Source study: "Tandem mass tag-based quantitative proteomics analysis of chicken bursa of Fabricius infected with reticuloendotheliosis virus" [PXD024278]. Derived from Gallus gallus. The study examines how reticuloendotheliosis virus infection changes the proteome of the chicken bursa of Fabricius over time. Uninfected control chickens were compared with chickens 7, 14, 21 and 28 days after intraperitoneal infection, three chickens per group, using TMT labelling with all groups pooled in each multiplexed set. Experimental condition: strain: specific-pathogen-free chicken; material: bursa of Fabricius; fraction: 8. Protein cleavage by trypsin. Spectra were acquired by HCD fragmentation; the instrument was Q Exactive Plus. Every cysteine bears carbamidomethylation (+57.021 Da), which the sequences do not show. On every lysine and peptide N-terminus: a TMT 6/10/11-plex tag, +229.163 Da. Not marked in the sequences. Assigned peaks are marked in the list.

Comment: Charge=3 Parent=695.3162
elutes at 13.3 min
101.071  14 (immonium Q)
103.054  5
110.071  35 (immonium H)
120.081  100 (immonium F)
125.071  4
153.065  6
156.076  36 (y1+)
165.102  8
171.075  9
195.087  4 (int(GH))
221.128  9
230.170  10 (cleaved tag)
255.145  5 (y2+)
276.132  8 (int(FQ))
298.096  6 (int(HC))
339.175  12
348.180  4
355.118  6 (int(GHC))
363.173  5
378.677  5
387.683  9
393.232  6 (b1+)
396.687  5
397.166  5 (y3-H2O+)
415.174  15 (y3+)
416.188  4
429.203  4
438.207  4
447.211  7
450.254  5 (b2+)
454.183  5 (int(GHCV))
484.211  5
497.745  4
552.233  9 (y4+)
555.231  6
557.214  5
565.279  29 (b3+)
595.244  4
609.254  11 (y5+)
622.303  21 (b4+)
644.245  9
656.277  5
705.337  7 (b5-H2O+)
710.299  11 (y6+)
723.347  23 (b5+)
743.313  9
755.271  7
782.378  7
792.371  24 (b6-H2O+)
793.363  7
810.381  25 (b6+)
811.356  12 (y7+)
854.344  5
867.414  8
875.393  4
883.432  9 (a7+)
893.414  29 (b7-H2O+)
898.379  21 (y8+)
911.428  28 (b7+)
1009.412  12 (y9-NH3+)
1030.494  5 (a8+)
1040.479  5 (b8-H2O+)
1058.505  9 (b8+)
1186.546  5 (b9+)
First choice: YGDGTSTFQSTTGHCVH
Probability: 0.99
Modifications: only the fixed ones
Formula: C85[13C]4H131N24[15N]O31S
Theoretical neutral mass: 2082.9268 Da
Bond coverage: 16 of 16
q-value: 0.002
Precursor neutral mass: 2082.927 Da